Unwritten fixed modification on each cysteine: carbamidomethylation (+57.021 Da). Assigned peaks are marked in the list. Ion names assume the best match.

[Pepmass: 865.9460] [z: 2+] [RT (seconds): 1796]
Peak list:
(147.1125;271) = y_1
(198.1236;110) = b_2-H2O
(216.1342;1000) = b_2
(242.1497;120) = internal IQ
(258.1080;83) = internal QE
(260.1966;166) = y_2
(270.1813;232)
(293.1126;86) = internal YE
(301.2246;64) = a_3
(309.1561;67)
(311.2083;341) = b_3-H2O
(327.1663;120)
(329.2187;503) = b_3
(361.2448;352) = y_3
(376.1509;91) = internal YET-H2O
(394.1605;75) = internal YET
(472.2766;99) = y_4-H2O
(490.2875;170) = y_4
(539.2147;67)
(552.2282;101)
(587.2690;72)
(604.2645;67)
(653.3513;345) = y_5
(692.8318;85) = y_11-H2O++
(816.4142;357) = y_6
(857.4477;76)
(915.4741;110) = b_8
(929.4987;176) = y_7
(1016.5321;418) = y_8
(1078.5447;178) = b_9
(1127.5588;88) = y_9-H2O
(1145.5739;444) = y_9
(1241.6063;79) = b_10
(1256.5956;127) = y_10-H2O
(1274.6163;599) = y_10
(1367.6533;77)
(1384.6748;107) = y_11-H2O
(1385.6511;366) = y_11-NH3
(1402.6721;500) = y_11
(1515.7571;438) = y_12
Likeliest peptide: SKIQEESLYYETLK
Certainty: 0.99
Matched intensity: 90%
Cleavages seen: 12 of 13
Taxon: Flavobacterium johnsoniae
Measured neutral mass: 1729.877 Da

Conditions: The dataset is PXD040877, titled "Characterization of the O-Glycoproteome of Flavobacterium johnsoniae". The sample analysed here came from Flavobacterium johnsoniae UW101. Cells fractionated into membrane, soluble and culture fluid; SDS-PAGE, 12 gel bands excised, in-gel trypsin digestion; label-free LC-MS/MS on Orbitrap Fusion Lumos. Recorded for this sample: strain: UW101; extract: SDS-PAGE gel bands, trypsin digest. The digestion used trypsin. Data were collected on Orbitrap Fusion Lumos.